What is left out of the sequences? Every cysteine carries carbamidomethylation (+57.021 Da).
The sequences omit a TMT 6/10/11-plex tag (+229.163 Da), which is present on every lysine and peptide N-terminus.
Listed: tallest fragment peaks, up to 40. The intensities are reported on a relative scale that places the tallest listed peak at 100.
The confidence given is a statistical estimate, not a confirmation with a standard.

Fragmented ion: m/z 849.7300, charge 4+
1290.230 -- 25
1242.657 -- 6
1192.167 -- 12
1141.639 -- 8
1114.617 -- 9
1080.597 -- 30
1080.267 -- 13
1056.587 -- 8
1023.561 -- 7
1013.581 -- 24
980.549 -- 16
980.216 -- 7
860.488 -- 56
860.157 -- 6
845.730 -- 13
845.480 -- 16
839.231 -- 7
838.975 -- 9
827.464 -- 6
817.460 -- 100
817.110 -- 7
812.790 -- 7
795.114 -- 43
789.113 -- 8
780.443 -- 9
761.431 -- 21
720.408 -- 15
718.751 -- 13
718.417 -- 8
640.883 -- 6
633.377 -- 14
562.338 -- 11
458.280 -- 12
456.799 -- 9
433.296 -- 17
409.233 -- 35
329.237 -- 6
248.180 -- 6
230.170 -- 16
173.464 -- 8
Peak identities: 433.296 y2 +GK, 562.338 y3 +E, 633.377 y4 +A, 720.408 y5 +S, 817.460 y6 +P, 409.233 y6^2+, 1013.581 y8 +PV, 1114.617 y9 +T, 1242.657 y20^2+, 980.216 y22^3+ +PK, 329.237 b1 +V, 458.280 b2 +E, 456.799 b4^2+ +PK, 640.883 b8^2+, 718.417 b14^3+, 1141.639 b15^2+ +E, 761.431 b15^3+, 1192.167 b16^2+ +T, 795.114 b16^3+, 827.464 b17^3+ +P, 1290.230 b18^2+ +V, 860.488 b18^3+, 845.480 prec-NH3^4+, 230.170 cleaved tag, 718.751 b14^3+ M+1, 845.730 prec-NH3^4+ M+1, 980.549 y22^3+ M+1
Putative peptide: VEPKPAAESEAKVEETPVPSAEGK (99%)
Modified residues: only the fixed ones
Chemical formula: C139[13C]16H255N31[15N]4O48
Calculated mass: 3394.9007 Da
Error: -2.9 ppm
Share of listed intensity explained: 81%
Protein's organism: Chaetomium thermophilum
Residues whose order the peaks leave open: P3-K4, P5-E8, S9-E14, G23-K24

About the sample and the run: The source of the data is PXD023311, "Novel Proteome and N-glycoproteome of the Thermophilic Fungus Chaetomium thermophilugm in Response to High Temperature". Origin (species): Thermochaetoides thermophila. Conditions of this sample: strain: CGMCC 3.17990; material: mycelium; medium: CCM medium; time: 3 days growth; temperature: 30, 50 and 55 °C mixed in one TMT set; fraction: 9. enzyme=trypsin. Peptides were fragmented with HCD and the spectra were recorded on Q Exactive Plus.